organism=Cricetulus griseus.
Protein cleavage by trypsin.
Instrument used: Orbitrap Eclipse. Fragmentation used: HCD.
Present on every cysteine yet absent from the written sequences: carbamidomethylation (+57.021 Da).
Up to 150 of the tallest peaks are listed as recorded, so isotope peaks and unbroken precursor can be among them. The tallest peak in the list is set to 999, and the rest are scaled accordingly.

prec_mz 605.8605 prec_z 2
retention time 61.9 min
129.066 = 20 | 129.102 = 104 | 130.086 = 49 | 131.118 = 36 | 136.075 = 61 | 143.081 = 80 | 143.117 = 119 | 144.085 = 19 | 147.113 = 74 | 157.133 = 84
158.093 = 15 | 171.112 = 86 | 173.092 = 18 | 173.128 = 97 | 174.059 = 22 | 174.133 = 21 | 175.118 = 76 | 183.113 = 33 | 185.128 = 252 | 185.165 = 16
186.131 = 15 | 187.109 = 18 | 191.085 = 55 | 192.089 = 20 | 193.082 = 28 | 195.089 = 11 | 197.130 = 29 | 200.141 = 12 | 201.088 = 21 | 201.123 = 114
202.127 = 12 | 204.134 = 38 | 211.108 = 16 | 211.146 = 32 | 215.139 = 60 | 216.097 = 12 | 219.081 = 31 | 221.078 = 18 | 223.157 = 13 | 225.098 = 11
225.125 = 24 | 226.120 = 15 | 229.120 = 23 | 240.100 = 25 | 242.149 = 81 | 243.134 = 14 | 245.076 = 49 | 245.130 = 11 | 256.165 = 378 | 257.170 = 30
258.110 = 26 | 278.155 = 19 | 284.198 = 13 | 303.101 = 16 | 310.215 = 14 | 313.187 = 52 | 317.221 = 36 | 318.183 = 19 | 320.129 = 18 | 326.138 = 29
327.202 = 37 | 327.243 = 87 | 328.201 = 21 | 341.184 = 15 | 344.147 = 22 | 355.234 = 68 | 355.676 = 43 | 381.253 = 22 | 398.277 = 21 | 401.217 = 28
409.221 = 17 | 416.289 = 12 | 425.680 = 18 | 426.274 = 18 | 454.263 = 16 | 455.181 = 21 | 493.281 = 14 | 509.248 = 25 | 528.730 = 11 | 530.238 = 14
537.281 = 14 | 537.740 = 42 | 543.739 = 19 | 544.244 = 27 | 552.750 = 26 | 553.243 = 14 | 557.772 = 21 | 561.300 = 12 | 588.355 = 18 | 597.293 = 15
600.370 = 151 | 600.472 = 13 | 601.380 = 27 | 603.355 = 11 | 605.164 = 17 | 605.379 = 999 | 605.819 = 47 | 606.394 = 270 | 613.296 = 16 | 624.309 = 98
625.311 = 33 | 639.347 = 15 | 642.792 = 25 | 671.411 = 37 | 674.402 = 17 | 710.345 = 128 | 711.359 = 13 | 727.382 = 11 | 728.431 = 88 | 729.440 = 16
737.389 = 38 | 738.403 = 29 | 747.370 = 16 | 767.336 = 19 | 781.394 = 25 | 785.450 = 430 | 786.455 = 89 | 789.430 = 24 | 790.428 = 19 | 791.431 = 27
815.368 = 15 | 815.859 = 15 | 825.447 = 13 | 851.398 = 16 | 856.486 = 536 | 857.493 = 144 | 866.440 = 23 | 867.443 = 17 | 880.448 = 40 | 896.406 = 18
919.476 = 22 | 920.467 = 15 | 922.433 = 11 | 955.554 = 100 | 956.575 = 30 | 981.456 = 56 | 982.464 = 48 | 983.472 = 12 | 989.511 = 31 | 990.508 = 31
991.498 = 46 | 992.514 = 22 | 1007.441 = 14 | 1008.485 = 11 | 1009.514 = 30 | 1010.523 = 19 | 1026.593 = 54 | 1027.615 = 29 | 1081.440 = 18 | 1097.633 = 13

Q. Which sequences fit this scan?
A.
* LAAVAGGAPSVGIK	very high

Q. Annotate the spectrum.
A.
mz,ion
129.066,AG internal
129.102,y1-H2O
130.086,y1-NH3
143.081,AA internal
143.117,AV-CO internal
144.085,AA internal isotope
147.113,y1
157.133,a2
171.112,AV internal
185.128,b2
186.131,b2 isotope
187.109,SV internal
226.120,GAP internal
242.149,AAV internal
256.165,b3
257.170,b3 isotope
313.187,AAVA internal
317.221,y3
327.202,y7-H2O++
341.184,PSVG internal
355.234,b4
398.277,y4-H2O
416.289,y4
426.274,b5
454.263,PSVGI internal
600.370,y6
671.411,y7
728.431,y8
729.440,y8 isotope
785.450,y9
786.455,y9 isotope
856.486,y10
857.493,y10 isotope
955.554,y11
1026.593,y12
1097.633,y13

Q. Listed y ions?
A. y1, y3, y4, y6, y7, y8, y9, y10, y11, y12 and y13.